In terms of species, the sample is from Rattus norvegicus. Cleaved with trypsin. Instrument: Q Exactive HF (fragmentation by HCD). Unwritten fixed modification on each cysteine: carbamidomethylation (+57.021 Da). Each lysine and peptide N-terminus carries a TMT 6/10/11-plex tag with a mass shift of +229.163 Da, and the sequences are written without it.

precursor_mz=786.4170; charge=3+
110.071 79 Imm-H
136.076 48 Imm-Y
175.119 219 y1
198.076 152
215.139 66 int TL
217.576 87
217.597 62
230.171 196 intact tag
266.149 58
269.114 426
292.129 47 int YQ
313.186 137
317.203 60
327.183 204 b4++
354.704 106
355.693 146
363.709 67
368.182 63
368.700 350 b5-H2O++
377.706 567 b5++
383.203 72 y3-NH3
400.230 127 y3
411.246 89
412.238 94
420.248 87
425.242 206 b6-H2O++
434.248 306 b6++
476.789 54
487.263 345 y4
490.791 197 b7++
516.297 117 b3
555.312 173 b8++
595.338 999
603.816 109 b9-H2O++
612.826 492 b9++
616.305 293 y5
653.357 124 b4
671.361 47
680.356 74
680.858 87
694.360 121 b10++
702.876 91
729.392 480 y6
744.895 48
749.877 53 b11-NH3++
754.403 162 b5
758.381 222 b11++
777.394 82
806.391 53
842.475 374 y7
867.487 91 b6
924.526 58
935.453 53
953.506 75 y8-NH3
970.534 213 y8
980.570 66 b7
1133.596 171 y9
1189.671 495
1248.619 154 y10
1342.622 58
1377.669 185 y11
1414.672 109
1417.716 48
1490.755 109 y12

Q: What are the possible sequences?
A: QTGHTLLEDYQIIESPQR
Assignment confidence: secure

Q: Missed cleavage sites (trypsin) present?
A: There are none.

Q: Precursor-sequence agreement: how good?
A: Computed m/z 786.4148, giving +2.8 ppm error.

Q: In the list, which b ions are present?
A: b3, b4, b5, b6, b7, b8, b9, b10 and b11.

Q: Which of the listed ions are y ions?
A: y1, y3, y4, y5, y6, y7, y8, y9, y10, y11 and y12.